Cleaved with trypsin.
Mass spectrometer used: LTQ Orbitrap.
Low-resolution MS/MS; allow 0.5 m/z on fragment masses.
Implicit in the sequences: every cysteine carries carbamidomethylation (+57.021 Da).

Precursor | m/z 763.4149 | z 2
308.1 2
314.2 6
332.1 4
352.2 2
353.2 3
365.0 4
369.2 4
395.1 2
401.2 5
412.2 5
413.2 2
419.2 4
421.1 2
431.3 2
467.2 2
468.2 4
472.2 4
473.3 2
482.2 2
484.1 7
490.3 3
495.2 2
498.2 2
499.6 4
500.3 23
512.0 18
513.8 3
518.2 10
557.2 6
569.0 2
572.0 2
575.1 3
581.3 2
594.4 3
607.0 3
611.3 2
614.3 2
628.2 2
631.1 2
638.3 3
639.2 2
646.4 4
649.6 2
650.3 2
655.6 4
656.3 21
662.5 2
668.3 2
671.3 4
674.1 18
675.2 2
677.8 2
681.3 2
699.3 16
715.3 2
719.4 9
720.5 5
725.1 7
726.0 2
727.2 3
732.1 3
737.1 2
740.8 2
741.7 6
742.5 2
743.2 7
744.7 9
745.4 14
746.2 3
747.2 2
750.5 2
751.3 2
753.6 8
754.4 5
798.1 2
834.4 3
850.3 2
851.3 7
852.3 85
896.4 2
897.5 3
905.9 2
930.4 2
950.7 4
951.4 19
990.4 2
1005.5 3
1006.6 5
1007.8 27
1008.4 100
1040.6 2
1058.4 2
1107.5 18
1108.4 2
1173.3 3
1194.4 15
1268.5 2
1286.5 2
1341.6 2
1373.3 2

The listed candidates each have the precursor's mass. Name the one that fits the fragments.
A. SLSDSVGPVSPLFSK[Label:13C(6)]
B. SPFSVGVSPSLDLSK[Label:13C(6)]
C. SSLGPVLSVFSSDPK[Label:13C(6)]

B.

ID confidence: almost certain
Annotation: 332.1 b3+, 353.2 y3+, 401.2 b4-H2O+, 419.2 b4+, 468.2 y4+, 490.3 a5+, 500.3 b5-H2O+, 518.2 b5+, 557.2 b6-H2O+, 575.1 b6+, 656.3 b7-H2O+, 674.1 b7+, 675.2 b7+ 13C, 743.2 b8-H2O+, 834.4 y8-H2O+, 852.3 y8+, 951.4 y9+, 1008.4 y10+, 1058.4 b11+, 1107.5 y11+, 1108.4 y11+ 13C, 1194.4 y12+, 1268.5 b13-H2O+, 1341.6 y13+